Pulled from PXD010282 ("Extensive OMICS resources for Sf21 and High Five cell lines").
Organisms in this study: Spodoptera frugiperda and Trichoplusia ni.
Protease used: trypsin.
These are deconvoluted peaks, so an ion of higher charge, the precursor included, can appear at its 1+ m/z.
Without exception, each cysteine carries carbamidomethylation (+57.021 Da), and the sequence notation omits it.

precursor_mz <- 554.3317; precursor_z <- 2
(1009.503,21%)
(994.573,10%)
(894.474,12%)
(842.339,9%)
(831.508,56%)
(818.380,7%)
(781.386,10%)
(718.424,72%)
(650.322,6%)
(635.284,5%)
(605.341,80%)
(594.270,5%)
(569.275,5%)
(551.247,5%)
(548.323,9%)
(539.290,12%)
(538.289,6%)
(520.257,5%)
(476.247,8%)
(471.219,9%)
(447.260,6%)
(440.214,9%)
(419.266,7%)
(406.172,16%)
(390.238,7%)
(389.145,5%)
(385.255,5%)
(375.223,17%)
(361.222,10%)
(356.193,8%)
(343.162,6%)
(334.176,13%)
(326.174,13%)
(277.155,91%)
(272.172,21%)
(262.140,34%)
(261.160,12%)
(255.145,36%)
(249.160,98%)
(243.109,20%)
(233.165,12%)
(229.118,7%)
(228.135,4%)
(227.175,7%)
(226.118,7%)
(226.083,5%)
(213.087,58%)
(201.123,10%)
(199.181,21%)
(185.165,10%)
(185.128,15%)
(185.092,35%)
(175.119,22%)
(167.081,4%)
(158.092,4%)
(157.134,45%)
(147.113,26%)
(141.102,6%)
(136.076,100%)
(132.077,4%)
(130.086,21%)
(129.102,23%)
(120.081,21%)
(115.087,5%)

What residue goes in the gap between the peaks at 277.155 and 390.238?
The difference is 113.083, which corresponds to leucine or isoleucine (L/I), residue mass 113.084.

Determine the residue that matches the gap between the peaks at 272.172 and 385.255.
The spacing comes out at 113.083. That corresponds to leucine or isoleucine (L/I), residue mass 113.084.

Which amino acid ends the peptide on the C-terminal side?
That is arginine (R).

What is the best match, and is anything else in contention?
LYIIGYIPR
How sure: high
Runners-up: none

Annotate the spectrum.
136.076 is immonium Y, 249.160 is a2, 277.155 is b2, 605.341 is y5, 718.424 is y6, 831.508 is y7, 255.145 is y2-NH3, 175.119 is y1, 272.172 is y2, 199.181 is int II-CO, 334.176 is int IGY, 994.573 is y8, 548.323 is y4, 390.238 is b3, 227.175 is int II, 447.260 is int YIIG, 385.255 is y3, 158.092 is y1-NH3

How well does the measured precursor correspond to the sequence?
A theoretical m/z of 554.3317 puts the error at 0.0 ppm.

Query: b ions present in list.
b2 and b3.

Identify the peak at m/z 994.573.
Peak at m/z 994.573, assigned y8: the last 8 residues (YIIGYIPR), charge 1+.

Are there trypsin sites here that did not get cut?
No site was missed.